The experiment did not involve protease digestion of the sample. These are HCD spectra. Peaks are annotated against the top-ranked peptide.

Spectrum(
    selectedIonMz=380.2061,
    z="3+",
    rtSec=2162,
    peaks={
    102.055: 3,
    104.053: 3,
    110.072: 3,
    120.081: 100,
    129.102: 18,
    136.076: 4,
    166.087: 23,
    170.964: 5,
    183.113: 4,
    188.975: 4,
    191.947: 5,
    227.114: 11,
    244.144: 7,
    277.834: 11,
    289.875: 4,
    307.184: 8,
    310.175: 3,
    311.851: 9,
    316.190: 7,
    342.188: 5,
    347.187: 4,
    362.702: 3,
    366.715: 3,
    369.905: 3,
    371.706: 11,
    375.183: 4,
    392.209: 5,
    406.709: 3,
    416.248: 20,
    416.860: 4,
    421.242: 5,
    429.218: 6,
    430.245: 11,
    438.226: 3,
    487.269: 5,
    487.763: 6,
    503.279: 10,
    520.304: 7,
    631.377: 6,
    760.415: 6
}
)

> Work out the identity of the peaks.
166.09 → y1 +F
244.14 → b2 +SR
375.18 → b3 +M
503.28 → b4 +K
631.38 → b5 +K
316.19 → b5^2
760.42 → b6 +E
430.25 → b7^2 +V
487.27 → b8^2 +N
227.11 → b2-NH3
307.18 → b5-H2O^2
371.71 → b6-H2O^2
421.24 → b7-H2O^2
347.19 → a3
416.25 → internal RMK
102.06 → immonium E
104.05 → immonium M
120.08 → immonium F

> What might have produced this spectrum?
{"SRMKKEVNF": 0.99}

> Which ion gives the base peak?
The signal at m/z 120.081 is annotated immonium F: the immonium ion of phenylalanine.

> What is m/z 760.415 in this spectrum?
m/z 760.415 is due to b6, that is, the first 6 residues (SRMKKE), charge 1+.

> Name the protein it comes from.
Outer kinetochore KNL1 complex subunit KNL1 (KNL1, Q8NG31), residues 219 to 227.